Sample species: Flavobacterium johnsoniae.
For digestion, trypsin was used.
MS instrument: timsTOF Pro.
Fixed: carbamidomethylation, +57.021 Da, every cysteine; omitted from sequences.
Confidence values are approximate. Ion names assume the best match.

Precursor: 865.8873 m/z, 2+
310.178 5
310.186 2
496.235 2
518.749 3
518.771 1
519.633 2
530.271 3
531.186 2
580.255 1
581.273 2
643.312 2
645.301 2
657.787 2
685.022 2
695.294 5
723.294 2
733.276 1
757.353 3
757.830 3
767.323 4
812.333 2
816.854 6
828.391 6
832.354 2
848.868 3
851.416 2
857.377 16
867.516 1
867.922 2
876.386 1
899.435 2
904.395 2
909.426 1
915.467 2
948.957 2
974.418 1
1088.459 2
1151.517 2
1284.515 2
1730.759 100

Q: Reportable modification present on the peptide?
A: No reportable modification.

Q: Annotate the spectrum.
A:
310.178  y2
496.235  y4
643.312  y5
757.353  y6
828.391  y7
899.435  y8
518.749  y9++
1151.517  y10
657.787  y11++
580.255  b5
695.294  b6
832.354  b7
974.418  b9
1088.459  b10
857.377  prec-NH3++
531.186  DYDH internal

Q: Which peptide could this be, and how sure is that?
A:
- VTTDYDHAANFGEYK (near certain, 99%)